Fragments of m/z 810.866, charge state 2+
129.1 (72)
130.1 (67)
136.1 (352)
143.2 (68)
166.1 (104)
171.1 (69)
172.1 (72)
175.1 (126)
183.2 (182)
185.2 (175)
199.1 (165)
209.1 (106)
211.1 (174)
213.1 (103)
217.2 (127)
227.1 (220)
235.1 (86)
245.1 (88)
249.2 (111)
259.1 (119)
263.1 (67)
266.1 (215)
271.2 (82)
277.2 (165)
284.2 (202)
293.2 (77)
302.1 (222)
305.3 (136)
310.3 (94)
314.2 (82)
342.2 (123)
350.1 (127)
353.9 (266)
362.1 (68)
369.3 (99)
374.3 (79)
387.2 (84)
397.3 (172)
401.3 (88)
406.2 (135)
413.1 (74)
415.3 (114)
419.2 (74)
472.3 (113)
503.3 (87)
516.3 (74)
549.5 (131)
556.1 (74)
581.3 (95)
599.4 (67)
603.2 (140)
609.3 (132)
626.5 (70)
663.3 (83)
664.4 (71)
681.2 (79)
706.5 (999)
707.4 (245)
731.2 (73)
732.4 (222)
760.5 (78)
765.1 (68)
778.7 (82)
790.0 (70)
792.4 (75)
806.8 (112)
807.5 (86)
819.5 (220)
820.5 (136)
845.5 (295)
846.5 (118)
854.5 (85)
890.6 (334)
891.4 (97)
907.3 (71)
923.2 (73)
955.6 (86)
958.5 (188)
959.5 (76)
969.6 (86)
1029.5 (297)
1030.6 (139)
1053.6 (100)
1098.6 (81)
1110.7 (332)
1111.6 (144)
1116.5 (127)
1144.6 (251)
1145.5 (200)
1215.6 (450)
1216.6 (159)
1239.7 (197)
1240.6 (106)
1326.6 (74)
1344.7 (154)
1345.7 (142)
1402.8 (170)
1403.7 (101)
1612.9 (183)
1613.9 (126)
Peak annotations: 175.1 [y1], 516.3 [y3], 603.2 [y4], 732.4 [y5], 845.5 [y6], 958.5 [y7], 1029.5 [y8], 1144.6 [y9], 1215.6 [y10], 1344.7 [y11], 277.2 [b2], 406.2 [b3], 663.3 [b6], 599.4 [y10-H2O²⁺], 1326.6 [y11-H2O], 259.1 [b2-H2O], 249.2 [a2], 846.5 [y6 isotope], 959.5 [y7 isotope], 1030.6 [y8 isotope], 1145.5 [y9 isotope], 1216.6 [y10 isotope], 1345.7 [y11 isotope]
Likeliest peptide: M(ox)EEADALIESLC(nem)R (near certain, 99%)
Modifications: oxidation on M1 and N-ethylmaleimide on C12
Calculated mass: 1619.7171 Da
Cleavages seen: 10 of 12
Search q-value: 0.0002
Precursor neutral mass: 1619.717 Da

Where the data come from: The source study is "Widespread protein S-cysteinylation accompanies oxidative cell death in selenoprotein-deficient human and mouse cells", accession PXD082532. The study's record names Homo sapiens and Mus musculus. Conditions of this sample: extract: in-gel tryptic digest. Enzyme used for proteolysis: trypsin. The fragmentation method was HCD, and the measurements were made on Orbitrap Fusion Lumos. Low-resolution MS/MS; allow 0.5 m/z on fragment masses.